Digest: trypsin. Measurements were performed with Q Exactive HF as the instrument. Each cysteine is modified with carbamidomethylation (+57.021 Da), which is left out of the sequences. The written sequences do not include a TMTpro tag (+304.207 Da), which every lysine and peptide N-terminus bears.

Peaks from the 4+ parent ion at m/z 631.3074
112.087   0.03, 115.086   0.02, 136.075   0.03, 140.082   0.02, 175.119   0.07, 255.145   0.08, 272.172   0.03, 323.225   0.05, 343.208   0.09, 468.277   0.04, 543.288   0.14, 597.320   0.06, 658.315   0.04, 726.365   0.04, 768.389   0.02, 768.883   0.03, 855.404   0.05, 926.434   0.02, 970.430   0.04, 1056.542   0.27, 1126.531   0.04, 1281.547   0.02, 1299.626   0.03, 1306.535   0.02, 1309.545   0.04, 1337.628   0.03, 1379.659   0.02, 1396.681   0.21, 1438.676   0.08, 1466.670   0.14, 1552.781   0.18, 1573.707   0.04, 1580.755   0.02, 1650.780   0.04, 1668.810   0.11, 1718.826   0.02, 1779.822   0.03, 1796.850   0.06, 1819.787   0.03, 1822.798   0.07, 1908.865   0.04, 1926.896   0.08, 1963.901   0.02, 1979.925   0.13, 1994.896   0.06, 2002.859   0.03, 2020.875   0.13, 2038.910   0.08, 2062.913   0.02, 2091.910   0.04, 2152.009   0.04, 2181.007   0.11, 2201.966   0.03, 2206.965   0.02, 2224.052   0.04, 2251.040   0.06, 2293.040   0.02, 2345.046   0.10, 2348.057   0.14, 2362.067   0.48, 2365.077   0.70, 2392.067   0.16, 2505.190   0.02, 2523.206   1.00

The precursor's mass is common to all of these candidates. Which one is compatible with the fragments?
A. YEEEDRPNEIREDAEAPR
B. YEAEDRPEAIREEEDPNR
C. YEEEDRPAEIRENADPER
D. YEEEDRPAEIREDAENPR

Answer: A
The number of matched b and y ions is 20 for A, 4 for B, 13 for C and 15 for D.

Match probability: 99%
Fragment ions:
immonium R-NH3	112.087
immonium Y	136.075
y1	175.119
y2-NH3	255.145
y2	272.172
y3	343.208
b1	468.277
y5	543.288
b2	597.320
y6	658.315
b3	726.365
b4	855.404
y8-NH3	926.434
b5	970.430
y9	1056.542
b6	1126.531
y11	1299.626
b8	1337.628
y12-NH3	1379.659
y12	1396.681
a9	1438.676
b9	1466.670
y13	1552.781
y14-NH3	1650.780
b11-NH3	1718.826
y15-NH3	1779.822
y15	1796.850
y16-NH3	1908.865
b13	1979.925
b16	2251.040